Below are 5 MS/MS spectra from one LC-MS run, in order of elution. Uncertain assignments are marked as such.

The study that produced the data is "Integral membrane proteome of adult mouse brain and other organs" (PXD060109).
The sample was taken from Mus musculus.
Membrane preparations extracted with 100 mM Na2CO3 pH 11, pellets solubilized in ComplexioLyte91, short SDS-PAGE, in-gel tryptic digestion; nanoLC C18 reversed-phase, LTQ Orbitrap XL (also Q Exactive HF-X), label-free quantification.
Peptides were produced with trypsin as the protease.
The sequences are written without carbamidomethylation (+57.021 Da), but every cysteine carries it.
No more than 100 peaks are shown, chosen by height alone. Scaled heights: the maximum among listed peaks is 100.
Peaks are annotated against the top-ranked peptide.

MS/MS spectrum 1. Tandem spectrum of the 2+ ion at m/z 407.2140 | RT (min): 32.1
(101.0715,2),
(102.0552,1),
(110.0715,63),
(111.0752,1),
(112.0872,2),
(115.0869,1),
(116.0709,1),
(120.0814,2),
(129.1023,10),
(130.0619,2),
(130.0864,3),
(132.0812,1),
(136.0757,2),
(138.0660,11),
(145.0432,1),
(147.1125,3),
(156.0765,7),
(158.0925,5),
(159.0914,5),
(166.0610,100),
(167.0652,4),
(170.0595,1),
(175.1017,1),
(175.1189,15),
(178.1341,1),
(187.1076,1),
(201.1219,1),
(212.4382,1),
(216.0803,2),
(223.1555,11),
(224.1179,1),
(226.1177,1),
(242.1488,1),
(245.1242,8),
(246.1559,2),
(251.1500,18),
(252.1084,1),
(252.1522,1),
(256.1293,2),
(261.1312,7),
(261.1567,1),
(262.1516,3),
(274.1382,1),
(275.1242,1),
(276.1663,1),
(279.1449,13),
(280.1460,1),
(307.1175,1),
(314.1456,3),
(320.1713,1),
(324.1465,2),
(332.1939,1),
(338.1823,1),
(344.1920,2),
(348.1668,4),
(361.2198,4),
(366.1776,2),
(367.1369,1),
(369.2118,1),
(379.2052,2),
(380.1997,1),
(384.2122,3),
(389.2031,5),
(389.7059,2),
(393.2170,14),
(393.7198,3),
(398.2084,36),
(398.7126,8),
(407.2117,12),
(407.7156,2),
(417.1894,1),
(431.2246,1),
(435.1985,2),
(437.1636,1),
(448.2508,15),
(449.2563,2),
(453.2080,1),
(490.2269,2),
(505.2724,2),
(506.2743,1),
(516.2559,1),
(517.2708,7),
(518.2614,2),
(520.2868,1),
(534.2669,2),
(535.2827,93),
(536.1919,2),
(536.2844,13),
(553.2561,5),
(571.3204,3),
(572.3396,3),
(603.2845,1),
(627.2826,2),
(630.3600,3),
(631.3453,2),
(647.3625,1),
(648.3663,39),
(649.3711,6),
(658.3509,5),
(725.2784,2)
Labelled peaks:
| m/z | ion |
|---|---|
| 110.0715 | imm(H) |
| 111.0752 | imm(H) M+1 |
| 112.0872 | imm(R-17) |
| 138.0660 | a1 |
| 158.0925 | y1-17 |
| 166.0610 | b1 |
| 167.0652 | b1 M+1 |
| 175.1189 | y1 |
| 187.1076 | int. SV |
| 201.1219 | int. LS |
| 245.1242 | y2-17 |
| 251.1500 | a2 |
| 252.1522 | a2 M+1 |
| 256.1293 | int. SSV-18 |
| 261.1312 | b2-18 |
| 262.1516 | y2 |
| 274.1382 | int. SSV |
| 279.1449 | b2 |
| 280.1460 | b2 M+1 |
| 338.1823 | a3 |
| 344.1920 | y3-17 |
| 348.1668 | b3-18 |
| 361.2198 | y3 |
| 366.1776 | b3 |
| 398.2084 | precursor-18^2 |
| 398.7126 | precursor-18^2 M+1 |
| 407.2117 | precursor^2 |
| 407.7156 | precursor^2 M+1 |
| 431.2246 | y4-17 |
| 435.1985 | b4-18 |
| 448.2508 | y4 |
| 449.2563 | y4 M+1 |
| 453.2080 | b4 |
| 517.2708 | y5-18 |
| 518.2614 | y5-17 |
| 534.2669 | b5-18 |
| 535.2827 | y5 |
| 536.2844 | y5 M+1 |
| 630.3600 | y6-18 |
| 631.3453 | y6-17 |
| 648.3663 | y6 |
| 649.3711 | y6 M+1 |
Suggested sequence: [Formyl]-HLSSVSR
Reliability: strong, 90%

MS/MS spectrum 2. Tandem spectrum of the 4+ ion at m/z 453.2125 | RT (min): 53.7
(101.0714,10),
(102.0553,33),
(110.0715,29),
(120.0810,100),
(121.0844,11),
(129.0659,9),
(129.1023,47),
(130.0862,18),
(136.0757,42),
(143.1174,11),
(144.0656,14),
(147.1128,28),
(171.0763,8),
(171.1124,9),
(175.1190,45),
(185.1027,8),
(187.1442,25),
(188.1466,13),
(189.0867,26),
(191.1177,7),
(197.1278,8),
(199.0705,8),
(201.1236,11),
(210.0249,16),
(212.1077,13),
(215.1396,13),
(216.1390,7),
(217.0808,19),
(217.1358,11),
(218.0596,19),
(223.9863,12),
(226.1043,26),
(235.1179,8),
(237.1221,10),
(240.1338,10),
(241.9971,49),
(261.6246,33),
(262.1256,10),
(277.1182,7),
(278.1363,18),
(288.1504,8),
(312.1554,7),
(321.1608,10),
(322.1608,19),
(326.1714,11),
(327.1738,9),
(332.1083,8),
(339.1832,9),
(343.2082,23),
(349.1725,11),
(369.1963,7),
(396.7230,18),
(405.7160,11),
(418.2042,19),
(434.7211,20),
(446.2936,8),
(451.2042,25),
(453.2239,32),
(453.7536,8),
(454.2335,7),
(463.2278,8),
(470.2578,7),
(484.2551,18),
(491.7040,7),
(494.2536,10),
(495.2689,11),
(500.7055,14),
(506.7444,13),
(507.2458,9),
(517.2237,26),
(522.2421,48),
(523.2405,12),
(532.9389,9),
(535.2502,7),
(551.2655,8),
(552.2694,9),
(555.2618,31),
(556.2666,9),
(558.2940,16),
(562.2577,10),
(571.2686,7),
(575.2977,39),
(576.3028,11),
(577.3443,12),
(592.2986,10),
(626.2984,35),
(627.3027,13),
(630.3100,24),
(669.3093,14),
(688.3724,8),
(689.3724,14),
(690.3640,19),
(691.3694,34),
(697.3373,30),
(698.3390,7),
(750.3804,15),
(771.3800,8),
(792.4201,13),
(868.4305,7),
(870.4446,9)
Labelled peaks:
| m/z | ion |
|---|---|
| 101.0714 | imm(Q) |
| 102.0553 | imm(E) |
| 110.0715 | imm(H) |
| 120.0810 | imm(F) |
| 121.0844 | imm(F) M+1 |
| 175.1190 | y1 |
| 185.1027 | b1 |
| 226.1043 | b3^2 |
| 261.6246 | b4^2 |
| 262.1256 | b4^2 M+1 |
| 278.1363 | y4^2 |
| 322.1608 | b2 |
| 332.1083 | int. ESD |
| 349.1725 | y6^2 |
| 405.7160 | y7^2 |
| 418.2042 | y3 |
| 451.2042 | b3 |
| 463.2278 | y8^2 |
| 491.7040 | b8-18^2 |
| 500.7055 | b8^2 |
| 506.7444 | y9^2 |
| 507.2458 | y9^2 M+1 |
| 522.2421 | b4 |
| 523.2405 | b4 M+1 |
| 555.2618 | y4 |
| 556.2666 | y4 M+1 |
| 562.2577 | y10-18^2 |
| 571.2686 | y10^2 |
| 626.2984 | y5 |
| 627.3027 | y5 M+1 |
| 669.3093 | b5 |
| 697.3373 | y6 |
| 698.3390 | y6 M+1 |
Suggested sequence: [Formyl]-RHEAFESDLAAHQDR
Reliability: strong, 85%
Alternatives: other [very weak, 15%]

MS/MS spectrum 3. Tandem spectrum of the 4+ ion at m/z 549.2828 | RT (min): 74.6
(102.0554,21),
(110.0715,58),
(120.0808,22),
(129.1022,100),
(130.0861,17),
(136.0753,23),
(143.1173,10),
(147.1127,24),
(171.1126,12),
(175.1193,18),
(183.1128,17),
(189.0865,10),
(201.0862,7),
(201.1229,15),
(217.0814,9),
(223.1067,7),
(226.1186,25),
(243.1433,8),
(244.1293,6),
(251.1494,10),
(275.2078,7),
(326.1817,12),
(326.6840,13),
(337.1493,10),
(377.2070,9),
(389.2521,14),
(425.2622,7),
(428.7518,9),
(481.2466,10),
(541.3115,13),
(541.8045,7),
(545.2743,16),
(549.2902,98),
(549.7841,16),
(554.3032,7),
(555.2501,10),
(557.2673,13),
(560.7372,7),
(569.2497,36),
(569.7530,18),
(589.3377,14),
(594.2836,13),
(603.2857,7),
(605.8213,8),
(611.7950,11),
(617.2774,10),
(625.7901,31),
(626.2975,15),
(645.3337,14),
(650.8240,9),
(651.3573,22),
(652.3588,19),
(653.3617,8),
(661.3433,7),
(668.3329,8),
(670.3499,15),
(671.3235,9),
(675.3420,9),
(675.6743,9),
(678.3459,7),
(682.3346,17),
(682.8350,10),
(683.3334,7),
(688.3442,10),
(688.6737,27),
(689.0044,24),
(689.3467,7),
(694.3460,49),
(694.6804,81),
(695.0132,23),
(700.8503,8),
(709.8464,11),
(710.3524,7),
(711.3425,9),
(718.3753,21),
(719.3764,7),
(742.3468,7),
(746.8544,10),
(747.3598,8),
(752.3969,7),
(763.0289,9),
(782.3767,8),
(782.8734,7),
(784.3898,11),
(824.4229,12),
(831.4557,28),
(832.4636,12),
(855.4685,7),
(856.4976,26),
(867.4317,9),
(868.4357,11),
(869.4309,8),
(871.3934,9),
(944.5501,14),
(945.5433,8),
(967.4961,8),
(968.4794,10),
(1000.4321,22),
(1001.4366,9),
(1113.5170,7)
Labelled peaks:
| m/z | ion |
|---|---|
| 102.0554 | imm(E) |
| 110.0715 | imm(H) |
| 129.1022 | y1-18 |
| 130.0861 | y1-17 |
| 143.1173 | a2 |
| 147.1127 | y1 |
| 171.1126 | b2 |
| 275.2078 | y2 |
| 389.2521 | y3 |
| 541.3115 | y9^2 |
| 557.2673 | b10^2 |
| 589.3377 | y5 |
| 605.8213 | y10^2 |
| 617.2774 | b11-17^2 |
| 625.7901 | b11^2 |
| 626.2975 | b11^2 M+1 |
| 661.3433 | y11-18^2 |
| 670.3499 | b6 |
| 675.3420 | y17^3 |
| 675.6743 | y17^3 M+1 |
| 682.3346 | b12^2 |
| 682.8350 | b12^2 M+1 |
| 683.3334 | b12^2 M+2 |
| 694.3460 | y18^3 |
| 694.6804 | y18^3 M+1 |
| 695.0132 | y18^3 M+2 |
| 718.3753 | y6 |
| 719.3764 | y6 M+1 |
| 784.3898 | b7 |
| 831.4557 | y7 |
| 832.4636 | y7 M+1 |
| 944.5501 | y8 |
| 1113.5170 | b10 |
Suggested sequence: LGLRN[Deamidated]DNAEEHLLEAENKK
Reliability: moderate, 65%
Alternatives: LGLRNDN[Deamidated]AEEHLLEAENKK [very weak, 30%]
Localization is not certain.

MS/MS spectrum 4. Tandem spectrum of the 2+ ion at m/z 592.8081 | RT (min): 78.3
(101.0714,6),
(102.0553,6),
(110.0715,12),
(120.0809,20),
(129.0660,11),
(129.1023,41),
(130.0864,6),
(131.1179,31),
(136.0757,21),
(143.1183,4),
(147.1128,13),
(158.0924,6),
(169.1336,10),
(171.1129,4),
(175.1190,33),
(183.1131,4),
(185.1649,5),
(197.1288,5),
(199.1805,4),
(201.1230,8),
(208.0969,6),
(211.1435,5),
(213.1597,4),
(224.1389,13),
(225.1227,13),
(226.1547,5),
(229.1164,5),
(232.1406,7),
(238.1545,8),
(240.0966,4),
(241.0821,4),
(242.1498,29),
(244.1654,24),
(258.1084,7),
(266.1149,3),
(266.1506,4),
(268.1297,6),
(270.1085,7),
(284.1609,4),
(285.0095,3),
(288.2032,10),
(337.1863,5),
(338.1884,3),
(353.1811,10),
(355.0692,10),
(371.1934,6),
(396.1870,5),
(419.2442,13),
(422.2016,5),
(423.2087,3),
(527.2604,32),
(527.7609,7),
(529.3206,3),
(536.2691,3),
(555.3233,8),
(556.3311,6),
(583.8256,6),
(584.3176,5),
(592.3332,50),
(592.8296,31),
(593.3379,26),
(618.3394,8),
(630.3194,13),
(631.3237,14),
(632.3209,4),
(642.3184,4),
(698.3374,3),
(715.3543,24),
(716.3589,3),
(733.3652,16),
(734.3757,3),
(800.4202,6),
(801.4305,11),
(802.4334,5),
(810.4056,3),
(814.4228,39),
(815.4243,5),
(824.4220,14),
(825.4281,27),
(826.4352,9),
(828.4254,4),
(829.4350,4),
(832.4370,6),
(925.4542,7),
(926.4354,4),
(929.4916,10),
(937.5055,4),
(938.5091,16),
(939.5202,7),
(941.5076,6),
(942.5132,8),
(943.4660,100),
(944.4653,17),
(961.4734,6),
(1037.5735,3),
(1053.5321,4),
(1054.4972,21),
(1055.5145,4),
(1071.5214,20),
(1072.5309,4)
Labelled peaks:
| m/z | ion |
|---|---|
| 101.0714 | imm(Q) |
| 102.0553 | imm(E) |
| 158.0924 | y1-17 |
| 175.1190 | y1 |
| 201.1230 | int. EV-28 |
| 224.1389 | b2-18 |
| 225.1227 | b2-17 |
| 229.1164 | int. EV |
| 240.0966 | int. QE-18 |
| 242.1498 | b2 |
| 258.1084 | int. QE |
| 268.1297 | int. VD[Dehydrated]A |
| 288.2032 | y2 |
| 353.1811 | b3-18 |
| 371.1934 | b3 |
| 396.1870 | int. VD[Dehydrated]AQ |
| 419.2442 | y3 |
| 527.2604 | y9-18^2 |
| 527.7609 | y9-18^2 M+1 |
| 536.2691 | y9^2 |
| 618.3394 | y5 |
| 715.3543 | y6 |
| 716.3589 | y6 M+1 |
| 814.4228 | y7 |
| 815.4243 | y7 M+1 |
| 925.4542 | y8-18 |
| 926.4354 | y8-17 |
| 943.4660 | y8 |
| 944.4653 | y8 M+1 |
| 1054.4972 | y9-17 |
| 1071.5214 | y9 |
| 1072.5309 | y9 M+1 |
Suggested sequence: IQEVD[Dehydrated]AQMLR
Reliability: strong, 85%
Alternatives: other [very weak, 15%]

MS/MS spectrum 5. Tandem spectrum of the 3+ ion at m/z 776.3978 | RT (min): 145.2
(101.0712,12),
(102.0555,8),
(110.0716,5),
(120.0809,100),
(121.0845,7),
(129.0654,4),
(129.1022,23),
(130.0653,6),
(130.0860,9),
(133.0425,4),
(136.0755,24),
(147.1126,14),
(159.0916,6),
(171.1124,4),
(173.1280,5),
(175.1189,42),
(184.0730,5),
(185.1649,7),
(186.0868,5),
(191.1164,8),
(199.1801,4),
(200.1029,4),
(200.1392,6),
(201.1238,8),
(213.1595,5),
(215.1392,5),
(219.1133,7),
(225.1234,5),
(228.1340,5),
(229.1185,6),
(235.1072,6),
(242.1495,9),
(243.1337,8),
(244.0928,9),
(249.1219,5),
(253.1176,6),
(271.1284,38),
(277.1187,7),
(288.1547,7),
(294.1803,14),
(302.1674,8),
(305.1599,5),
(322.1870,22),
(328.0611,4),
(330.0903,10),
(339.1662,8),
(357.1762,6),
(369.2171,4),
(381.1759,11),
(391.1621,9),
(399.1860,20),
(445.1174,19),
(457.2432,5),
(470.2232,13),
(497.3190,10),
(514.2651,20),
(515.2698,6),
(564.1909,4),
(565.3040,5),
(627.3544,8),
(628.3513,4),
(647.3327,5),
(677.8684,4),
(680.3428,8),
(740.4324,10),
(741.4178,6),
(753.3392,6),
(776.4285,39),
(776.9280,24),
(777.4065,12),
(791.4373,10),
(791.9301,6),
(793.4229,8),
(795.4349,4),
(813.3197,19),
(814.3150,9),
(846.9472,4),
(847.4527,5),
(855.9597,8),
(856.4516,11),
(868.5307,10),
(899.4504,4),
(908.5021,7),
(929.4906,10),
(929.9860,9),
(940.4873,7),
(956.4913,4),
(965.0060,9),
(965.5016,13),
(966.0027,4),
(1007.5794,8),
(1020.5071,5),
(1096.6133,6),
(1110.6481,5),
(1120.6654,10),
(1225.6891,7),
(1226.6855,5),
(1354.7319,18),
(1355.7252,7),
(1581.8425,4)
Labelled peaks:
| m/z | ion |
|---|---|
| 101.0712 | imm(Q) |
| 102.0555 | imm(E) |
| 120.0809 | imm(F) |
| 121.0845 | imm(F) M+1 |
| 129.1022 | y1-18 |
| 130.0860 | y1-17 |
| 136.0755 | imm(Y) |
| 147.1126 | y1 |
| 171.1124 | int. IG |
| 191.1164 | int. AF-28 |
| 200.1029 | int. QA |
| 200.1392 | int. NI-28 |
| 219.1133 | int. AF |
| 228.1340 | int. NI |
| 242.1495 | int. LQ |
| 243.1337 | a2 |
| 244.0928 | int. EN |
| 249.1219 | y4-17^2 |
| 253.1176 | b2-18 |
| 271.1284 | b2 |
| 277.1187 | int. FE |
| 294.1803 | y2 |
| 339.1662 | int. ENI-18 |
| 357.1762 | int. ENI |
| 381.1759 | b3-18 |
| 391.1621 | int. FEN |
| 399.1860 | b3 |
| 457.2432 | y3 |
| 470.2232 | b4 |
| 514.2651 | y4 |
| 515.2698 | y4 M+1 |
| 627.3544 | y5 |
| 677.8684 | y11^2 |
| 740.4324 | y6 |
| 791.4373 | y13^2 |
| 846.9472 | y14-18^2 |
| 847.4527 | y14-17^2 |
| 855.9597 | y14^2 |
| 868.5307 | y7 |
| 929.4906 | y15^2 |
| 929.9860 | y15^2 M+1 |
| 956.4913 | y16-17^2 |
| 965.0060 | y16^2 |
| 965.5016 | y16^2 M+1 |
| 966.0027 | y16^2 M+2 |
| 1020.5071 | y17-17^2 |
| 1110.6481 | y9 |
| 1225.6891 | y10 |
| 1226.6855 | y10 M+1 |
| 1354.7319 | y11 |
| 1355.7252 | y11 M+1 |
| 1581.8425 | y13 |
Suggested sequence: [Formyl]-ELQAFENIEDEIKLIGYFK
Reliability: strong, 90%